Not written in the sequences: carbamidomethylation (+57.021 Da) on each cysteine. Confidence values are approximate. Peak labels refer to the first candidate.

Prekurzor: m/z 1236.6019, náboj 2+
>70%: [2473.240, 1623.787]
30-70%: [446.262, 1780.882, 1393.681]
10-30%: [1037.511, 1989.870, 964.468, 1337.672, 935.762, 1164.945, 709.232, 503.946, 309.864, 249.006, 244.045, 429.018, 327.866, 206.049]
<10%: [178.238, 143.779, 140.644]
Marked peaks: y4 at 446.262; y9 at 1037.511; y14 at 1393.681; y16 +TE at 1623.787
Match: LAMETFGVTEGGGGKLDSFEPTTK
How sure: 0.60
Lower-ranked matches: n/a

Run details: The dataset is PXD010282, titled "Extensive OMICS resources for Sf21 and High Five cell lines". The study covers Spodoptera frugiperda and Trichoplusia ni. Sample details: strain: High Five; material: cells; extract: tryptic peptides, high pH reversed-phase prefractionated; method: MaxQuant Andromeda peak list, HCD FTMS. Proteins were proteolysed with trypsin. Fragments with a clear isotope pattern were recalculated as singly charged ions.